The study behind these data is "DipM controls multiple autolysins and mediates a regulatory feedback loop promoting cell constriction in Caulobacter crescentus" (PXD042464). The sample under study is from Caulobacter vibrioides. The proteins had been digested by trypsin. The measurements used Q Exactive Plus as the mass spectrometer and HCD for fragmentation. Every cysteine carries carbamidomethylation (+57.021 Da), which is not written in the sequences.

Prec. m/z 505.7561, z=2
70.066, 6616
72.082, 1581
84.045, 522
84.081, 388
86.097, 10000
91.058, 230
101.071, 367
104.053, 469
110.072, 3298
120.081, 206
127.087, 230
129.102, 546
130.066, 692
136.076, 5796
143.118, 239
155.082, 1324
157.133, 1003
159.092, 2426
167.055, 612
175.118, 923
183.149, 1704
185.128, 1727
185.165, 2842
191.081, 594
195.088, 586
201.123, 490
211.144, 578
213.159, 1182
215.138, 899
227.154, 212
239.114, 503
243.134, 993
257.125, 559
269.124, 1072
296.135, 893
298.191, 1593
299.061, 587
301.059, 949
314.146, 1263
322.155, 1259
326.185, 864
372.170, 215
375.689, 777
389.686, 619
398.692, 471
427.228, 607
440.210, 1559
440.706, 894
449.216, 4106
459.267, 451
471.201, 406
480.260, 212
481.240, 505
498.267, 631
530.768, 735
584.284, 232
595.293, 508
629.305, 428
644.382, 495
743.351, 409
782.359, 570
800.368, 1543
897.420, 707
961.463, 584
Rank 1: LPGNMAIGHT
Match confidence: near certain, 99%
Modified residues: none
Mass error: -3.8 ppm
Backbone bonds with an ion: 8 of 9
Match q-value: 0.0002
From protein: Amidophosphoribosyltransferase (purF, A0A0H3C8U0)
Taxon: Caulobacter vibrioides
Measured neutral mass: 1009.498 Da
Cleavage: one end was not made by the enzyme
Order taken from the database: H9-T10
Ions assigned:
ion	m/z
Imm-P	70.066
Imm-L/I	86.097
Imm-M	104.053
Imm-H	110.072
int(PG-CO)	127.087
int(PG)	155.082
int(AI-CO)	157.133
a(2)	183.149
int(AI)	185.128
int(GH)	195.088
b(2)	211.144
y(2)-H2O	239.114
y(2)	257.125
int(PGN)	269.124
y(3)-H2O	296.135
y(3)	314.146
y(4)	427.228
y(9)-H2O++	440.210
y(9)-NH3++	440.706
y(9)++	449.216
int(PGNMA)	471.201
y(5)-H2O	480.260
y(5)	498.267
b(6)	584.284
y(6)	629.305
y(7)	743.351
y(8)-H2O	782.359
y(8)	800.368
y(9)	897.420